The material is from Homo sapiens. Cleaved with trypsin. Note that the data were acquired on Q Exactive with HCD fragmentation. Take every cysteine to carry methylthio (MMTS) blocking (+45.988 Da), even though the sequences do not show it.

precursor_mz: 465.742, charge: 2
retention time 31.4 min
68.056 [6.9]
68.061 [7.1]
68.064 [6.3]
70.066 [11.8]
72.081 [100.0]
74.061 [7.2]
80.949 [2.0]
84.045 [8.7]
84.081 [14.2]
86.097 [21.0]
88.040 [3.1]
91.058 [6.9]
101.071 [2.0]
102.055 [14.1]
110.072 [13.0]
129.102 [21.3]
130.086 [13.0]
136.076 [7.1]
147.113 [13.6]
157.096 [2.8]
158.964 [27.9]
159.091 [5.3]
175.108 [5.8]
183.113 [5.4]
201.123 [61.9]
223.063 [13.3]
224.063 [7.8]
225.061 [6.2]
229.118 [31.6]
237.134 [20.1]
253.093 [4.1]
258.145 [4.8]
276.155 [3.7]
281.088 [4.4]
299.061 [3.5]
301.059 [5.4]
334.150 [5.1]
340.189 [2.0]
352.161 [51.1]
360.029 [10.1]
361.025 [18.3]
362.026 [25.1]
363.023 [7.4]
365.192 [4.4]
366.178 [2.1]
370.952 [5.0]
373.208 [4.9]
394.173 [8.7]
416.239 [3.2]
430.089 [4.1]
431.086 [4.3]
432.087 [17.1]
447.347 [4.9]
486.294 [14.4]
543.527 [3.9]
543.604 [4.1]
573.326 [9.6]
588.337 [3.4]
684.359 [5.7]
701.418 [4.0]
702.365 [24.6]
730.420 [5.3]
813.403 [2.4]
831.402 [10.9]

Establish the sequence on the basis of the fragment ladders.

The neutral mass calculated from the precursor m/z 465.742 and charge 2+ is 929.469 Da.

y ions read from the C-terminal end; the starting point is water plus a proton (19.018):
y1 147.113: +128.095 = K
y2 276.155: +129.042 = E
y4 486.294: +210.139 = perhaps L/I + P (order unknown)
y5 573.326: +87.032 = S
y6 702.365: +129.039 = E
y7 831.402: +129.037 = E
Step from the last y ion to MH+: 99.07 = V

These singly charged ions give only part of the sequence: VEES<210.139>EK.

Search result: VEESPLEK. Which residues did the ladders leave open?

- PL: calculated 210.137, observed 210.139
Its calculated mass is 929.471 Da, and the precursor gives 929.469.

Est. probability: 0.99
Assigned peaks:
72.081 → imm(V)
201.123 → a2
229.118 → b2
702.365 → y6
129.102 → y1-H2O
86.097 → imm(L/I)
486.294 → y4
84.081 → imm(K-NH3)
102.055 → imm(E)
147.113 → y1
130.086 → y1-NH3
70.066 → imm(P)
831.402 → y7
573.326 → y5
84.045 → imm(E-H2O)
684.359 → y6-H2O
258.145 → y2-H2O
276.155 → y2
813.403 → y7-H2O
340.189 → internal PLE